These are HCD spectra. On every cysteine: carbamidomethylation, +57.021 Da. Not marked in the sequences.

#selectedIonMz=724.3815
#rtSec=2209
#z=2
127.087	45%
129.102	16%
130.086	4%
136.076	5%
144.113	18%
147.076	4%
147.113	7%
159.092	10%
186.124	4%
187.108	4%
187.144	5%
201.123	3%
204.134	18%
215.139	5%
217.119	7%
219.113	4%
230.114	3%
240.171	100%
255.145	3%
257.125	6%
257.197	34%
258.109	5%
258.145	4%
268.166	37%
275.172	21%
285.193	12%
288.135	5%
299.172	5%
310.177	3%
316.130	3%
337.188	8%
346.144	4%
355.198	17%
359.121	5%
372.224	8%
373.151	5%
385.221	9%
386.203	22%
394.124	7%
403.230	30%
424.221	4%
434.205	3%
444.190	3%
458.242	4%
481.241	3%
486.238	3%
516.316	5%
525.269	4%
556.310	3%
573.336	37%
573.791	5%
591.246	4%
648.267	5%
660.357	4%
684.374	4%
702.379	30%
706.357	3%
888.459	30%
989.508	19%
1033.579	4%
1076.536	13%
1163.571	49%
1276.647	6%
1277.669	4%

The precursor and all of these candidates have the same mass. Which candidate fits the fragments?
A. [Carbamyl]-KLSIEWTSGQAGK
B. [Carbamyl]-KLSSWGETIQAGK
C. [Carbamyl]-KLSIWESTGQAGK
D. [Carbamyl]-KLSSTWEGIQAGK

D, [Carbamyl]-KLSSTWEGIQAGK. Matches (b and y ions) = 9 for A, 11 for B, 9 for C and 14 for D.

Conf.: near certain
Peaks accounted for: y(11) 1163.571, b(2)-17 268.166, y(6) 573.336, a(2) 257.197, y(7) 702.379, y(4) 403.230, y(8) 888.459, y(4)-17 386.203, y(3) 275.172, y(9) 989.508, a(1) 144.113, y(2) 204.134, b(3)-17 355.198, y(1)-18 129.102, y(10) 1076.536, b(2) 285.193, W immonium 159.092, y(4)-18 385.221, b(3) 372.224, y(1) 147.113, QAG internal 257.125, y(12) 1276.647, WEG internal 373.151, y(5) 516.316, GIQ internal 299.172, TW internal 288.135, y(2)-18 186.124, y(7)-18 684.374, y(3)-17 258.145, y(1)-17 130.086, y(2)-17 187.108, WEGI internal 486.238, y(6)-17 556.310, LS internal 201.123, WE internal 316.130